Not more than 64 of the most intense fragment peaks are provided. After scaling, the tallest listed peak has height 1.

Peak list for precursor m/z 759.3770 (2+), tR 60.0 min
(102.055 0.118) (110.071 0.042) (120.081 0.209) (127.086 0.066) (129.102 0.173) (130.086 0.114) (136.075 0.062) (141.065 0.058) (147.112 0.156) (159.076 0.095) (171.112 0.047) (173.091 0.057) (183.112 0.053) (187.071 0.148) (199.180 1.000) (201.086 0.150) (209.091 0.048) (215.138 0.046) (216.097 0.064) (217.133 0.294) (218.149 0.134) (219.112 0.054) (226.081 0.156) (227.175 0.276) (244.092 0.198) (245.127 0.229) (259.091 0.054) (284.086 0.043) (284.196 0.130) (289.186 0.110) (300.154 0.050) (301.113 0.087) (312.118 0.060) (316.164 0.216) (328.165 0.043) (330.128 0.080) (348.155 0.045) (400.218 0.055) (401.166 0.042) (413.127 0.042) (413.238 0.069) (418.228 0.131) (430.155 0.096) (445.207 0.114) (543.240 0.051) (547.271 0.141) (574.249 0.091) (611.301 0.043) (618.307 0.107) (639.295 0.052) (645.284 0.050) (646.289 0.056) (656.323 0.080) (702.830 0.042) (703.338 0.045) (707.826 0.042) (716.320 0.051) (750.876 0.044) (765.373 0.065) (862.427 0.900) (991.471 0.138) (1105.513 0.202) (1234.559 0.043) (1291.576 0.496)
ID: LIGENEPFAEEAAK
Match confidence: high, 99%
Could also be: nothing close
Modifications: none; Chemical formula: C67H104N16O24; Explained intensity: 91%; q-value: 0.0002; Species: Brugia malayi; Neutral mass: 1516.739 Da
Fragment assignments: [(147.11, "y1"), (218.15, "y2"), (289.19, "y3"), (418.23, "y4"), (547.27, "y5"), (618.31, "y6"), (765.37, "y7"), (862.43, "y8"), (991.47, "y9"), (1105.51, "y10"), (1234.56, "y11"), (1291.58, "y12"), (646.29, "y12++"), (702.83, "y13++"), (227.18, "b2"), (284.20, "b3"), (413.24, "b4"), (656.32, "b6"), (129.10, "y1-H2O"), (130.09, "y1-NH3"), (400.22, "y4-H2O"), (639.30, "b6-NH3"), (199.18, "a2"), (159.08, "int GE-CO"), (171.11, "int IG"), (173.09, "int AE-CO"), (187.07, "int GE"), (201.09, "int AE"), (216.10, "int EN-CO"), (217.13, "int PF-CO"), (219.11, "int FA"), (226.08, "int EN-H2O"), (244.09, "int EN"), (245.13, "int PF"), (259.09, "int EE"), (300.15, "int IGE"), (301.11, "int GEN"), (312.12, "int AEE-H2O"), (316.16, "int PFA"), (330.13, "int AEE"), (348.16, "int FAE"), (401.17, "int AEEA"), (430.16, "int GENE"), (445.21, "int EPFA"), (574.25, "int PFAEE"), (645.28, "int PFAEEA"), (102.06, "imm(E)"), (120.08, "imm(F)")]

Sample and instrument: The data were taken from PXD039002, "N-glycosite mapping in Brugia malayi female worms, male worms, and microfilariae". The sample was sourced from Brugia malayi. Experimental condition: material: microfilariae; time: microfilariae; treatment: PNGase F deglycosylation in 18O water; extract: total tryptic peptides (no enrichment). Peptides were generated by digestion with trypsin. Precursors were fragmented using HCD; instrument: Q Exactive.